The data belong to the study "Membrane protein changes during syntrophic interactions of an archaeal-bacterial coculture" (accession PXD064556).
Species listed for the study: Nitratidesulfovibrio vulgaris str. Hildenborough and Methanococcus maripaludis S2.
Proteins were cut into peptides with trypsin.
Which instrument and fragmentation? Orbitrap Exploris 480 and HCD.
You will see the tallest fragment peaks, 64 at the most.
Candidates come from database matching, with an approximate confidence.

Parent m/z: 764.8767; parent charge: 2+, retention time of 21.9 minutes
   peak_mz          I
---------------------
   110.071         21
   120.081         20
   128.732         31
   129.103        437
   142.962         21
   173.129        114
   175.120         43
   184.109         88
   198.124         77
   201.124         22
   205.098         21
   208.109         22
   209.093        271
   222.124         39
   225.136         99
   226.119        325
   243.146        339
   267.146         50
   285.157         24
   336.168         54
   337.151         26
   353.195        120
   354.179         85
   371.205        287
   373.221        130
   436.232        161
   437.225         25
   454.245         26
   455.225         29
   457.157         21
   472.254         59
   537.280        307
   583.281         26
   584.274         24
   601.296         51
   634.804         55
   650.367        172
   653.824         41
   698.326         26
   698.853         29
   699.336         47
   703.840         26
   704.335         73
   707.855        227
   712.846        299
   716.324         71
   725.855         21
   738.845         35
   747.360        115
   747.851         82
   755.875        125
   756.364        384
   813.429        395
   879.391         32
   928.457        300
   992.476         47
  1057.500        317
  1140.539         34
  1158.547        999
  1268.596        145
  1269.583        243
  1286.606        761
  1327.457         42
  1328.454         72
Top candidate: NKQTEDYITGRFG - very high
Modified residues: none
Calculated monoisotopic mass: 1527.7318 Da
Precursor error: +4.6 ppm
Protein match: Phosphate import ATP-binding protein PstB (pstB, Q72D46)
Protein positions: 243-255
Protein's organism: Nitratidesulfovibrio vulgaris
Residues the ladder does not order: G10-R11, F12-G13
Labelled peaks: 120.08 immonium F; 205.10 y(2)-H2O; 225.14 b(2)-H2O; 226.12 b(2)-NH3; 243.15 b(2); 353.20 b(3)-H2O; 354.18 b(3)-NH3; 371.21 b(3); 436.23 y(4); 454.25 b(4)-H2O; 455.23 b(4)-NH3; 472.25 b(4); 537.28 y(5); 583.28 b(5)-H2O; 584.27 b(5)-NH3; 601.30 b(5); 634.80 y(11)-H2O^2; 650.37 y(6); 653.82 b(11)^2; 698.85 y(12)-H2O^2; 699.34 y(12)-NH3^2; 707.86 y(12)^2; 716.32 b(6); 755.88 prec-H2O^2; 756.36 prec-NH3^2; 813.43 y(7); 879.39 b(7); 928.46 y(8); 992.48 b(8); 1057.50 y(9); 1140.54 y(10)-H2O; 1158.55 y(10); 1268.60 y(11)-H2O; 1269.58 y(11)-NH3; 1286.61 y(11)